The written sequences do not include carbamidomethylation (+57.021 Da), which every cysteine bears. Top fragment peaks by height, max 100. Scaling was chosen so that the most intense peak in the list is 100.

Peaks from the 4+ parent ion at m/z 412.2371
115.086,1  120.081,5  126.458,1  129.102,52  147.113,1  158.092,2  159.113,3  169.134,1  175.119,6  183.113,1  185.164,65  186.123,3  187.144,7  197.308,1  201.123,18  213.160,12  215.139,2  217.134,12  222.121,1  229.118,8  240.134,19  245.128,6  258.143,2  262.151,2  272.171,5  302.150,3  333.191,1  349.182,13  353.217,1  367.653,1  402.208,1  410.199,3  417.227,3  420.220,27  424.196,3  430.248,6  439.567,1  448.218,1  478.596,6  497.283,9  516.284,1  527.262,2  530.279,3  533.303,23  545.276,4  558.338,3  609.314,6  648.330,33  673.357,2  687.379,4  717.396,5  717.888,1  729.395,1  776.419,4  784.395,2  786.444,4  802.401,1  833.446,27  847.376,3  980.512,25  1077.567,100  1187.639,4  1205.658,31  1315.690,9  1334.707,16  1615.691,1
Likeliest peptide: VIVEKPFGKDLASSR - 0.99
Mods: none; Formula: C74H124N20O22; Calculated monoisotopic mass: 1644.9199 Da; Precursor error: -0.4 ppm; Intensity explained: 77%; From protein: Glucose-6-phosphate 1-dehydrogenase (SMACR_04606, A0A8S8ZYY3); Observed mass: 1644.919 Da; Stretches of unproven order: V1-I2
Marked peaks: 175.119 is y1; 262.151 is y2; 349.182 is y3; 420.220 is y4; 533.303 is y5; 648.330 is y6; 776.419 is y7; 833.446 is y8; 417.227 is y8 2+; 980.512 is y9; 1077.567 is y10; 1205.658 is y11; 1334.707 is y12; 717.396 is y13 2+; 478.596 is y13 3+; 213.160 is b2; 158.092 is y1-NH3; 402.208 is y4-H2O; 530.279 is y10-H2O 2+; 185.164 is a2; 186.123 is internal-GK; 201.123 is internal-VE-CO; 217.134 is internal-PF-CO; 229.118 is internal-VE; 240.134 is internal-EK-H2O; 245.128 is internal-PF; 258.143 is internal-EK; 302.150 is internal-PFG; 333.191 is internal-FGK; 430.248 is internal-KPFG; 448.218 is internal-FGKD; 120.081 is imm. F

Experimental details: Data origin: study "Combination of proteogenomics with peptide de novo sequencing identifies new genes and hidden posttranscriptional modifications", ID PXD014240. Organism of origin: Sordaria macrospora. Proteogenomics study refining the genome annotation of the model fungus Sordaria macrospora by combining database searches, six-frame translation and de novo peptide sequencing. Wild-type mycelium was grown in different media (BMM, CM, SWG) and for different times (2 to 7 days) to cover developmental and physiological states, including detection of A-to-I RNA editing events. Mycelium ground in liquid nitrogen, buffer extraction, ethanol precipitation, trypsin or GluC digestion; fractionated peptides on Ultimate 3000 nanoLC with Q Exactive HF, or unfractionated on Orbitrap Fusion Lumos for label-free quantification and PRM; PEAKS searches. Sample details: strain: R19027 (wild type); genotype: wild type; genome: PRJNA391581; material: mycelium; time: 7 days; medium: BMM liquid medium; method: trypsin digestion, pH 8. The digesting enzyme was trypsin.